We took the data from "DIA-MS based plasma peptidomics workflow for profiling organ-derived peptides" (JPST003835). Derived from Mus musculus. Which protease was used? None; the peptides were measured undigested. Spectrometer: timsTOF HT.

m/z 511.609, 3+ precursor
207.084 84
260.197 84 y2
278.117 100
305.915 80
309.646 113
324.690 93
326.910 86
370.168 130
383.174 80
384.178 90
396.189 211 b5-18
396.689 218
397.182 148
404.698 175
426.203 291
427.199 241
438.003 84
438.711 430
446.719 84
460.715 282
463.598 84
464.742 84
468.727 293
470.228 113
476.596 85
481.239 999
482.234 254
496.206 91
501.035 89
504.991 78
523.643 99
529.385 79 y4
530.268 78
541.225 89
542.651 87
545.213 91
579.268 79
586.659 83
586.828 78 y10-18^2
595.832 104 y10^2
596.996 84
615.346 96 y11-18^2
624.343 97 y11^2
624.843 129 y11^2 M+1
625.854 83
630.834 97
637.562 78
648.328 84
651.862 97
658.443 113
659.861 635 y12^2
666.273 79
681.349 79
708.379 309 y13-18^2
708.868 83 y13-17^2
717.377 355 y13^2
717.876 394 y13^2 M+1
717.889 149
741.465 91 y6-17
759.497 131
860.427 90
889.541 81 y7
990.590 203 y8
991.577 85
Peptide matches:
#1 VDAGAETMTQRLLK	confident
Modified residues: none
Formula: C64H113N19O22S
Explained intensity: 31%
Bond coverage: 8 of 13
Species: Mus musculus
Neutral mass: 1531.805 Da
Order not fixed by the main ion series: A5-E6, M8-Q10, R11-L12, L13-K14